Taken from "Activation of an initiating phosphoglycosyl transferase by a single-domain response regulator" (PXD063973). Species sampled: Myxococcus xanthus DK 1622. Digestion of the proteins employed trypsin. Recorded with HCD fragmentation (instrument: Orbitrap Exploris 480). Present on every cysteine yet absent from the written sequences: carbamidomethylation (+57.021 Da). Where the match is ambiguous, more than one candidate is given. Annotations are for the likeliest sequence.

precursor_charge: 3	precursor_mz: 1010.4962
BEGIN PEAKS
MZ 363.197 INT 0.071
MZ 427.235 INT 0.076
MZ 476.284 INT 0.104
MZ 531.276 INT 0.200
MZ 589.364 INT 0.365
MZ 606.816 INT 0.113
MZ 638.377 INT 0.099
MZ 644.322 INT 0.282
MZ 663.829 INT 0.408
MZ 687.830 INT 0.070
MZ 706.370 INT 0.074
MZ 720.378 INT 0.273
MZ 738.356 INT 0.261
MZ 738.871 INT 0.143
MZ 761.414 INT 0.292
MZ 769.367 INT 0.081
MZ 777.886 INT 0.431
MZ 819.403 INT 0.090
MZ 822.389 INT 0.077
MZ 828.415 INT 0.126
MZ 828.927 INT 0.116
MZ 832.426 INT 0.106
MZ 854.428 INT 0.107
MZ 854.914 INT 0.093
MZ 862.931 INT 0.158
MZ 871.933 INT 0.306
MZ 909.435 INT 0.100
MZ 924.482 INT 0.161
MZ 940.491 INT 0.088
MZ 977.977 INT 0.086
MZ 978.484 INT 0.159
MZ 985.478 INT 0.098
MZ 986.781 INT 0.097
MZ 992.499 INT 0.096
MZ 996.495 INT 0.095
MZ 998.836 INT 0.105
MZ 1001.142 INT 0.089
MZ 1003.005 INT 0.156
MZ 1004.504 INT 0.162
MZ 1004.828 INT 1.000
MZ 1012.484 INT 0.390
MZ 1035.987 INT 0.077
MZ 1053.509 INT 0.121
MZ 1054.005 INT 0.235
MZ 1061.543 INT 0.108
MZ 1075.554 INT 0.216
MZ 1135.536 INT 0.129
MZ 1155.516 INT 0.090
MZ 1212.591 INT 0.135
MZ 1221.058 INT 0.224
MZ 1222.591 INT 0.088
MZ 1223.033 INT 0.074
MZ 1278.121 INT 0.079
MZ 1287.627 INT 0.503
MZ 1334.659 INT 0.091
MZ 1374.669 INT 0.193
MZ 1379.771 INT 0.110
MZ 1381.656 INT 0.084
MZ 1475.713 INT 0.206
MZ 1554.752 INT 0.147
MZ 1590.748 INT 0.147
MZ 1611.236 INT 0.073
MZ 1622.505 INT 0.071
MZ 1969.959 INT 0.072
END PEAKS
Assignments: 363.197: y3 | 476.284: y4 | 589.364: y5 | 761.414: y7 | 924.482: y8 | 1061.543: y9 | 531.276: y9^2+ | 1287.627: y11 | 644.322: y11^2+ | 1374.669: y12 | 687.830: y12^2+ | 1475.713: y13 | 738.356: y13^2+ | 1590.748: y14 | 909.435: y16^2+ | 977.977: y17^2+ | 1075.554: b10 | 1212.591: b11 | 606.816: b11^2+ | 663.829: b12^2+ | 720.378: b13^2+ | 1554.752: b14 | 777.886: b14^2+ | 828.415: b15^2+ | 871.933: b16^2+ | 1053.509: b19^2+ | 1221.058: b22^2+ | 769.367: b14-NH3^2+ | 819.403: b15-H2O^2+ | 862.931: b16-H2O^2+ | 1004.504: p-H2O^3+ | 1004.828: p-NH3^3+ | 978.484: y17^2+ iso1 | 1054.005: b19^2+ iso1
Top candidate: LREAGLSAYNHNLDTSPEHYGDIISTR - confident, 99%
PTMs: none; Formula: C130H201N39O45; Precursor mass error: +1.0 ppm; Bonds covered: 13 of 26; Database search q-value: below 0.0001; Protein match: Biotin synthase (bioB, Q1DCV9); Location: 169-195; Protein's organism: Myxococcus xanthus; Order taken from the database: L1-N10, P17-E18, G21-D22, S25-R27